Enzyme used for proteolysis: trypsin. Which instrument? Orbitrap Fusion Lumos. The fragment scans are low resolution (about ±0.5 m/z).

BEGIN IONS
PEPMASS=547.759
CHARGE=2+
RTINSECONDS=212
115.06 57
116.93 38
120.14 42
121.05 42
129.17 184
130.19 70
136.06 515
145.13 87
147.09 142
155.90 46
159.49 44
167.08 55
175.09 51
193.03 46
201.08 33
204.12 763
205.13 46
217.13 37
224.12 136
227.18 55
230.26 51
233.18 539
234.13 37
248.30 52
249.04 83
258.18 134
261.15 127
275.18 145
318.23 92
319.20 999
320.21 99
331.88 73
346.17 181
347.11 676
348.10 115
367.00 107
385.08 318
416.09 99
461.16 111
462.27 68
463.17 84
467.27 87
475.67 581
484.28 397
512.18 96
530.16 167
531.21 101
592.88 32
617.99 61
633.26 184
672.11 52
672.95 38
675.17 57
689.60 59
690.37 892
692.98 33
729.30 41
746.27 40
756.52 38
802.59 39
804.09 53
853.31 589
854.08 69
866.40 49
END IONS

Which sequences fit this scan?
GSPYGSAEAQK
Estimated confidence: 99%
Not ruled out: none in contention

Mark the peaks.
y1 147.09; y2 275.18; y3 346.17; y6 633.26; y7 690.37; y8 853.31; y9^2 475.67; b2 145.13; y1-H2O 129.17; y2-NH3 258.18; b3-H2O 224.12; imm(Y) 136.06